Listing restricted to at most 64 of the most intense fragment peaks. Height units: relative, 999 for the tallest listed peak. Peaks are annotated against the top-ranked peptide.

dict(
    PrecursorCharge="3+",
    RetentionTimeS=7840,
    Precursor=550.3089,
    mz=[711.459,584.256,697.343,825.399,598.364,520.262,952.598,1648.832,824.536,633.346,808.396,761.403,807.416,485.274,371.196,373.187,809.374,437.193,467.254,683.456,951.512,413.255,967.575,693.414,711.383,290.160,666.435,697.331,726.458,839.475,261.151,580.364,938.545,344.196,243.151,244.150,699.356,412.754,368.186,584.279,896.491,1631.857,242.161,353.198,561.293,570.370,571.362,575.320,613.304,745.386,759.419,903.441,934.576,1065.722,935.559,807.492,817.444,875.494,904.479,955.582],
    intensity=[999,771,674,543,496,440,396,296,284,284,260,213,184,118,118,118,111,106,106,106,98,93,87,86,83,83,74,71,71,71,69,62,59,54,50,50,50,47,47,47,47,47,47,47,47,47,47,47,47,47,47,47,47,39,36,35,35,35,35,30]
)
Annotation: 437.193 (y3 +M[Oxidation]DR), 584.256 (y4 +F), 697.331 (y5 +I), 825.399 (y6 +Q), 711.383 (y11^2+), 485.274 (b4), 598.364 (b5 +I), 711.459 (b6 +L), 824.536 (b7 +L), 952.598 (b8 +Q), 373.187 (y3-64), 633.346 (y5-64), 761.403 (y6-64), 467.254 (b4-18), 807.492 (b7-17), 934.576 (b8-18), 935.559 (b8-17), 570.370 (a5), 683.456 (a6), 371.196 (int. QEI)
Candidates, best first:
  KVQEILLQIFM[Oxidation]DR [0.45]
  KVQEILLQLFM[Oxidation]DR [0.45]
  KVQEIILQIFM[Oxidation]DR [0.05]
Observed mass: 1647.905 Da

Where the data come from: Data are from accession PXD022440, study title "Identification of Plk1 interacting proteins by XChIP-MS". The biological material was derived from Xenopus laevis. The study asks which chromatin-bound and nuclear proteins interact with Polo-like kinase 1 during unperturbed DNA replication in Xenopus egg extracts. Sperm nuclei replicated in extract for 15 or 60 minutes were cross-linked, their chromatin was sheared, and it was immunoprecipitated with anti-Plk1 or pre-immune control serum before shotgun proteomics. The sample: material: chromatin immunoprecipitate from sperm nuclei replicated in egg extract; extract: formaldehyde cross-linked chromatin immunoprecipitation, in-gel tryptic digest. Digestion protease: trypsin. Recorded on TripleTOF 4600.